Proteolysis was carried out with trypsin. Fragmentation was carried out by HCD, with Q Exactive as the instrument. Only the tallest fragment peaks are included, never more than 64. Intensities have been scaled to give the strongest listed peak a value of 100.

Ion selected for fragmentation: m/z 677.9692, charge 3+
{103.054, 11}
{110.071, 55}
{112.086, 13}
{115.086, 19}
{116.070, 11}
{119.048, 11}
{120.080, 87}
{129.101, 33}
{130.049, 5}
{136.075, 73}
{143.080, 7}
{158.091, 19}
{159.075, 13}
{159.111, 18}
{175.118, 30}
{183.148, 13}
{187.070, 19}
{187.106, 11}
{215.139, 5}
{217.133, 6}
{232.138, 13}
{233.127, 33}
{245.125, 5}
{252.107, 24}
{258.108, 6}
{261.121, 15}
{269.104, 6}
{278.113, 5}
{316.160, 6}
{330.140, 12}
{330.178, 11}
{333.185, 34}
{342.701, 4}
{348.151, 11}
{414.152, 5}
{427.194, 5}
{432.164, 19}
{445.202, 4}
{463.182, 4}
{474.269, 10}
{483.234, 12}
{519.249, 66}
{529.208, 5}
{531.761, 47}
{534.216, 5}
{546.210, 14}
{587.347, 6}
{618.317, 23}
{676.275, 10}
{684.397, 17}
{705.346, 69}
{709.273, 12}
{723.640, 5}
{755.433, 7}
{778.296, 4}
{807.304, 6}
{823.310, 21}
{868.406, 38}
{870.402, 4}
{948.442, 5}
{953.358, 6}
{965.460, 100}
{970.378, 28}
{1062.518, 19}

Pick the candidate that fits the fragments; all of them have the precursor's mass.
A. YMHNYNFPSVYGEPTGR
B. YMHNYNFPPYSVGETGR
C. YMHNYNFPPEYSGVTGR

Selected: B, YMHNYNFPPYSVGETGR. Number of matched b and y ions: 13 for A, 17 for B and 14 for C.

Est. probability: 0.99
Interpreted peaks:
y1: 175.118
y2: 232.138
y3: 333.185
y5: 519.249
y6: 618.317
y7: 705.346
y8: 868.406
y9: 965.460
y9++: 483.234
y10: 1062.518
y10++: 531.761
b3: 432.164
b4: 546.210
b5: 709.273
b6: 823.310
b7: 970.378
b8++: 534.216
y1-NH3: 158.091
y3-NH3: 316.160
y4-NH3: 445.202
y9-NH3: 948.442
b3-H2O: 414.152
b7-NH3: 953.358
int. TG: 159.075
int. SV-CO: 159.111
int. GE: 187.070
int. SV: 187.106
int. FP-CO: 217.133
int. PY-CO: 233.127
int. FP: 245.125
int. HN: 252.107
int. PY: 261.121
int. MH: 269.104
int. NY: 278.113
int. PYS-H2O: 330.140
int. PYS: 348.151
int. HNYN: 529.208
H immonium: 110.071
R-NH3 immonium: 112.086
F immonium: 120.080
Y immonium: 136.075